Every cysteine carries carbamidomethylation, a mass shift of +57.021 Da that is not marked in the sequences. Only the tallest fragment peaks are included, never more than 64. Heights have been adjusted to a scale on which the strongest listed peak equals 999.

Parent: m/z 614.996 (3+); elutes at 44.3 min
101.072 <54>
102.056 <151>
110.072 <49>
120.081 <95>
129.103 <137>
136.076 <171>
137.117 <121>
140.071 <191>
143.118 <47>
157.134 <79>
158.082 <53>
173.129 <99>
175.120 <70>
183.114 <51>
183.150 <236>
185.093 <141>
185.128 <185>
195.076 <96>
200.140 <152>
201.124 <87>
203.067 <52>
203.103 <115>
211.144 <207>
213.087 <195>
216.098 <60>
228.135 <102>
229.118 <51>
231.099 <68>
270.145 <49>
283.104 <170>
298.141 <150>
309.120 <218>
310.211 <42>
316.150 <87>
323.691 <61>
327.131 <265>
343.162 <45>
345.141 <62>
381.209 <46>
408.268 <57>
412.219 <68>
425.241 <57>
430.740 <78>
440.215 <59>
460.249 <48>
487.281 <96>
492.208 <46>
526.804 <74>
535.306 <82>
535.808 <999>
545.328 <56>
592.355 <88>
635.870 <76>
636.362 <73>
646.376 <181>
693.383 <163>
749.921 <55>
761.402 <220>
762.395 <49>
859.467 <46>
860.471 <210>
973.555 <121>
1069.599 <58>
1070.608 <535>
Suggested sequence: ETNLDSLPLVDTHSK[+8.0142]R[+10.0083]
P(correct): 99%
Modified residues: a heavy SILAC label on K15 and a heavy SILAC label on R16 | Calculated monoisotopic mass: 1841.9602 Da | Matched intensity: 73% | Precursor neutral mass: 1841.966 Da | Order taken from the database: E1-T2, S14-K15
Labelled peaks: 102.056: a1; 110.072: immonium H; 173.129: internal SL-CO; 183.114: internal SL-H2O; 183.150: internal LP-CO; 185.128: y1; 200.140: internal NL-CO; 201.124: internal SL; 203.067: internal DS; 203.103: a2; 211.144: internal LP; 213.087: b2-H2O; 216.098: internal TN; 228.135: internal NL; 229.118: internal LD; 231.099: b2; 298.141: internal LDS-H2O; 310.211: internal PLV; 316.150: internal LDS; 323.691: y5^2+; 327.131: b3-H2O; 343.162: internal NLD; 345.141: b3; 381.209: y6^2+; 408.268: y3; 425.241: internal PLVD; 430.740: y7^2+; 440.215: b4-H2O; 487.281: y8^2+; 526.804: y9-H2O^2+; 535.808: y9^2+; 545.328: y4; 592.355: y10^2+; 635.870: y11^2+; 646.376: y5; 693.383: y12^2+; 749.921: y13^2+; 761.402: y6; 860.471: y7; 973.555: y8; 1070.608: y9

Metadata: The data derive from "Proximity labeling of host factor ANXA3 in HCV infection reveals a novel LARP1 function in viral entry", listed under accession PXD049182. Recorded for this sample: organism: Homo sapiens; hepatitis C virus; strain: Huh7.5; material: cell lysate streptavidin pull-down; extract: biotinylated proteins, streptavidin enrichment, in-gel trypsin digest. The enzyme used for digestion was trypsin. Fragmentation by HCD; spectra measured on Q Exactive.